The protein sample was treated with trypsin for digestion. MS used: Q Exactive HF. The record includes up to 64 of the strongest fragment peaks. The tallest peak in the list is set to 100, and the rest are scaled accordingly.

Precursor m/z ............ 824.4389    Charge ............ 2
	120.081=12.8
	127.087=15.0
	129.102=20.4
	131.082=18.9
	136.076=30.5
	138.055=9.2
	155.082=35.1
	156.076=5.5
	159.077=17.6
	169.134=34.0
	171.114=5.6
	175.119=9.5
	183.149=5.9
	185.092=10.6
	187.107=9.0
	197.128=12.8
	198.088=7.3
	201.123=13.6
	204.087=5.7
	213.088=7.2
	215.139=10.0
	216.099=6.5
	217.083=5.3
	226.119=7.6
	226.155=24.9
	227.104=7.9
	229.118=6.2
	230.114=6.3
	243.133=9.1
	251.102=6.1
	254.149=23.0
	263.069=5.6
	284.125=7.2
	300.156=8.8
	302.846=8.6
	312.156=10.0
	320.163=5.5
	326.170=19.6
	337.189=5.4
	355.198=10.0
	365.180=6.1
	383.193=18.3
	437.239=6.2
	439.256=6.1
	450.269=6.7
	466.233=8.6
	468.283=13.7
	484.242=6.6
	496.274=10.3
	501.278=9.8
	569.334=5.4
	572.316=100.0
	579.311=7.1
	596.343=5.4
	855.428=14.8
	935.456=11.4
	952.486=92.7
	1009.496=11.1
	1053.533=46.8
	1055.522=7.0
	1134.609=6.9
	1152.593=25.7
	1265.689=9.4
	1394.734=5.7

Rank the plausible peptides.
* GPVELVTPPADAPAGTR - 99%

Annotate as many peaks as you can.
a2 at 127.087, int(GT-CO) at 131.082, b2 at 155.082, int(GT) at 159.077, int(PV-CO) at 169.134, y1 at 175.119, int(PV) at 197.128, int(VT) at 201.123, int(EL-CO) at 215.139, int(PAG) at 226.119, a3 at 226.155, int(VE) at 229.118, int(AGT) at 230.114, int(EL) at 243.133, b3 at 254.149, int(PAD) at 284.125, int(PVE) at 326.170, a4 at 355.198, b4-H2O at 365.180, b4 at 383.193, int(PVEL) at 439.256, a5 at 468.283, b5 at 496.274, y5 at 501.278, y6 at 572.316, y9 at 855.428, y10-NH3 at 935.456, y10 at 952.486, y11 at 1053.533, y12 at 1152.593, y13 at 1265.689, y14 at 1394.734

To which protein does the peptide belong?
G4 quadruplex nucleic acid binding protein (Aud_001556, A0A8E0QN56, Aspergillus udagawae), residues 351 to 367 (other genes whose proteins hold it: 4).

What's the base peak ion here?
m/z 572.316 = y6; the last 6 residues (APAGTR), charge 1+.

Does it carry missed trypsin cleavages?
None were missed.

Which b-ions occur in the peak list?
b2, b3, b4 and b5.